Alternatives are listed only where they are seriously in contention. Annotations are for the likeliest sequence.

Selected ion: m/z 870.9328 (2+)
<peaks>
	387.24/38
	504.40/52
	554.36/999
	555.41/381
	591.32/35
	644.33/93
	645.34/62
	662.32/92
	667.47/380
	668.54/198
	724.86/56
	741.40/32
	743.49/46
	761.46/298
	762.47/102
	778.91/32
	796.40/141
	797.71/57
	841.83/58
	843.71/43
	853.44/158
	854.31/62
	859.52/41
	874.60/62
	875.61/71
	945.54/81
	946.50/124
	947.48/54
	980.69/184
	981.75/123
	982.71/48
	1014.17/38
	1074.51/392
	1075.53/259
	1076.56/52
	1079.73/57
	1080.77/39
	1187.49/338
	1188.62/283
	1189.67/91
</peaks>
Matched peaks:
504.40	b4
554.36	y6
555.41	y6 13C
591.32	b5
644.33	b6-H2O
662.32	b6
667.47	y7
668.54	y7 13C
743.49	b7-H2O
761.46	b7
762.47	b7 13C
796.40	y8
874.60	b8
945.54	b9
980.69	y10
981.75	y10 13C
1074.51	b10
1075.53	b10 13C
1079.73	y11
1080.77	y11 13C
1187.49	b11
1188.62	b11 13C
Likeliest peptide: (ac)-NMDTSAVLAEIPAGPGR
ID confidence: strong
Also possible: nothing close
PTMs: acetylation on the N-terminus
Calculated monoisotopic mass: 1739.8512 Da
Error: -0.1 ppm
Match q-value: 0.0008
Organism: Homo sapiens

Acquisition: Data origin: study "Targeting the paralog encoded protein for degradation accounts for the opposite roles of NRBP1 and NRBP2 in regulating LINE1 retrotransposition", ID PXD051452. Sample species: Homo sapiens. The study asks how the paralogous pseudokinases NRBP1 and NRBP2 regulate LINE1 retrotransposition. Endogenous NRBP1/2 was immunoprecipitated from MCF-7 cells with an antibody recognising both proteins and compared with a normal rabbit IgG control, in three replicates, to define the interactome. Sample details: strain: MCF-7; material: cells; extract: immunoprecipitate, in-gel trypsin digest. The peptides result from digestion with trypsin. The fragment scans are low resolution (about ±0.5 m/z).